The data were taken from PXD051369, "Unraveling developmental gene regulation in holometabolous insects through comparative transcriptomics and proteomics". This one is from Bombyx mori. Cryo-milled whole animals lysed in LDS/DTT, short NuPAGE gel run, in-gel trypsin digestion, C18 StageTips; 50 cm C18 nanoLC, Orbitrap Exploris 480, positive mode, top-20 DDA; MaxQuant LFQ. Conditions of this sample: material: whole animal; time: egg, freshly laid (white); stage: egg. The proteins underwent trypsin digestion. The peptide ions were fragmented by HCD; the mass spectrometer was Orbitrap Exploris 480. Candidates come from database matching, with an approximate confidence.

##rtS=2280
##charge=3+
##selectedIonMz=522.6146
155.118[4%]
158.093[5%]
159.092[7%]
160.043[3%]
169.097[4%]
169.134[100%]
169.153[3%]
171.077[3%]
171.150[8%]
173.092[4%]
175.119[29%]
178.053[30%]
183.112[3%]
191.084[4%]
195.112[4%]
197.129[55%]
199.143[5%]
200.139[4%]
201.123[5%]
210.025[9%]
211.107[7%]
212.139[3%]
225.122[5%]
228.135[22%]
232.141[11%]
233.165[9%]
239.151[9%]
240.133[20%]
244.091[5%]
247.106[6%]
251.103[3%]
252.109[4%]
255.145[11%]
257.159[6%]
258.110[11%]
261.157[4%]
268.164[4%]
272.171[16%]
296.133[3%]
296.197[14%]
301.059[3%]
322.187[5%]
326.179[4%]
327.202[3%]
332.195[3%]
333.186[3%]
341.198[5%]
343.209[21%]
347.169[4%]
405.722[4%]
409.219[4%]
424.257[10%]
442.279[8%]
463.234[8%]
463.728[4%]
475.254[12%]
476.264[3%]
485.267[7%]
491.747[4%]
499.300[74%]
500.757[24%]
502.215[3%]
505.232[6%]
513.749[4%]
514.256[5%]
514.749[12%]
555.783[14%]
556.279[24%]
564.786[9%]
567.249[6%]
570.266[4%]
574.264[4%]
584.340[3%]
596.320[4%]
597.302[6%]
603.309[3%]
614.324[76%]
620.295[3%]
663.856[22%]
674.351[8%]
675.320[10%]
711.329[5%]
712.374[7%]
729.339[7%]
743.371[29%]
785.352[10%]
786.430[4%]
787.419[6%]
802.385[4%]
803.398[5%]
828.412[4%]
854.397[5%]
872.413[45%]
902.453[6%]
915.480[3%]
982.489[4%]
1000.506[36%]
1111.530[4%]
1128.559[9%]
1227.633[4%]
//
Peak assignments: 169.134 -> internal PV-CO, 614.324 -> y6, 499.300 -> y5, 197.129 -> internal PV, 872.413 -> y8, 1000.506 -> y9, 175.119 -> y1, 743.371 -> y7, 556.279 -> y10-NH3++, 500.757 -> y9++, 663.856 -> y12++, 228.135 -> internal VQ, 343.209 -> y3, 240.133 -> b3, 272.171 -> y2, 296.197 -> internal PVV, 555.783 -> y10-H2O++, 475.254 -> y13+++, 255.145 -> y2-NH3, 424.257 -> internal PVVQ, 564.786 -> y10++, 1128.559 -> y10, 171.150 -> internal VV-CO, 442.279 -> y4, 712.374 -> y13++, 597.302 -> y6-NH3, 257.159 -> internal QK, 854.397 -> y8-H2O, 199.143 -> internal VV, 158.093 -> y1-NH3, 1227.633 -> y11, 1111.530 -> y10-NH3, 268.164 -> internal APV, 326.179 -> y3-NH3, 982.489 -> y9-H2O, 200.139 -> internal VQ-CO, 169.097 -> internal AP, 491.747 -> y9-H2O++, 212.139 -> a3, 327.202 -> internal VVQ, 502.215 -> internal KEEN[Deamidated], 603.309 -> b12-H2O++
Best match: AAPVVQKEEN[Deamidated]GVAPR 99%
Modifications: deamidation on N10
Precursor mass error: +0.7 ppm
Bonds covered: 13 of 14
Observed mass: 1564.822 Da
Residues whose order the peaks leave open: none